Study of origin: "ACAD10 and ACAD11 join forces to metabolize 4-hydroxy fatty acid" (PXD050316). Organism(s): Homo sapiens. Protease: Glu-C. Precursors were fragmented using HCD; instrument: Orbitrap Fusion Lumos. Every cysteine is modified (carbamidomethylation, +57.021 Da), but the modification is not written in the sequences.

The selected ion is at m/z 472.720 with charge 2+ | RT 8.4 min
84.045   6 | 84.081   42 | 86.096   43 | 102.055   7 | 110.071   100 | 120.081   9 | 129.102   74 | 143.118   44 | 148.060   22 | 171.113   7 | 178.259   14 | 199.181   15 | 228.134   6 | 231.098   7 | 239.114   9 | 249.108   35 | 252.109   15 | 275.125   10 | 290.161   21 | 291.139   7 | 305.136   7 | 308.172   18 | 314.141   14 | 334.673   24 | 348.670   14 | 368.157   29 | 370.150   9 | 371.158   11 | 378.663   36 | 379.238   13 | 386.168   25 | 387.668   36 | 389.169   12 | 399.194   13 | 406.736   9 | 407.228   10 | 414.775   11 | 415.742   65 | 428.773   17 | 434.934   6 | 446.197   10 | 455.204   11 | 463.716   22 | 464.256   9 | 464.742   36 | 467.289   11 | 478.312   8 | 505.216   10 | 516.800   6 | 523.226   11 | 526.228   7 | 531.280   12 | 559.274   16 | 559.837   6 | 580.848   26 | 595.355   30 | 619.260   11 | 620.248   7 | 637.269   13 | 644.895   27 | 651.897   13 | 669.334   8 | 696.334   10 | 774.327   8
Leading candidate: GLHNHHTE, probability 99%
Mods: none | Share of listed intensity explained: 53% | Backbone bonds with an ion: 6 of 7 | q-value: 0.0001 | Observed mass: 943.425 Da | Residues the ladder does not order: G1-L2
Peak assignments:
110.071: H immonium
143.118: a2
86.096: L/I immonium
378.663: y6-H2O^2
387.668: y6^2
249.108: y2
368.157: y3-H2O
386.168: y3
148.060: y1
463.716: prec-H2O^2
290.161: b3-H2O
308.172: b3
559.274: b5
252.109: internal HN
348.670: b6^2
637.269: y5
399.194: b7^2
531.280: a5
389.169: internal HNH
619.260: y5-H2O
523.226: y4
505.216: y4-H2O
275.125: internal HH
696.334: b6
239.114: internal HT
774.327: y6
171.113: b2
231.098: y2-H2O
102.055: E immonium
620.248: y5-NH3
526.228: internal HNHH
84.045: E-H2O immonium